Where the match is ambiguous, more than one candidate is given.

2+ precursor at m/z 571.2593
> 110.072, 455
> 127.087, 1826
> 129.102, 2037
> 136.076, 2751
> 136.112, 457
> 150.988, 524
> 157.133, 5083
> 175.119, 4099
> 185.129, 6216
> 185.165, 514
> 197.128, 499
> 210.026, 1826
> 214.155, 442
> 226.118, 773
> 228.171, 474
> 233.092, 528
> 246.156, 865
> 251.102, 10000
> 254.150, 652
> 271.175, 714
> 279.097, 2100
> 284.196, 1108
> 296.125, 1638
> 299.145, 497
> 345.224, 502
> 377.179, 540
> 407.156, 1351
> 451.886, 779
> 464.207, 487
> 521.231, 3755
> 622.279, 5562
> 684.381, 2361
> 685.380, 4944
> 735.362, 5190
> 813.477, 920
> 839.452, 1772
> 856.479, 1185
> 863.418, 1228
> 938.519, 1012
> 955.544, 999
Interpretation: DYQLTGSSDR
Est. probability: 99%
Other contenders: none in contention
Modified residues: none | Monoisotopic mass: 1140.5047 Da | Precursor mass error: -0.6 ppm | Explained intensity: 47% | Backbone bonds with an ion: 7 of 9 | Order not fixed by the main ion series: D1-Y2, S8-D9
Interpreted peaks: {"136.076": "imm. Y", "175.119": "y1", "251.102": "a2", "279.097": "b2", "377.179": "y3", "407.156": "b3", "464.207": "y4", "521.231": "y5", "622.279": "y6", "735.362": "y7", "863.418": "y8"}

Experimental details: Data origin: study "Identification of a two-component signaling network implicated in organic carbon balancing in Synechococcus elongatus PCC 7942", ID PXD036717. Source species: Synechococcus elongatus PCC 7942 = FACHB-805. Experimental condition: strain: PCC 7942; material: cells; genotype: sucrose export strain (CscB-SPS); extract: streptavidin-enriched biotinylated proteins; comparison: RpaA-APEX2 bait versus parent strain without fusion. Digest: trypsin. Instrument used: Q Exactive. The peak lists were processed by MaxQuant, which moves fragments of known charge to their 1+ m/z.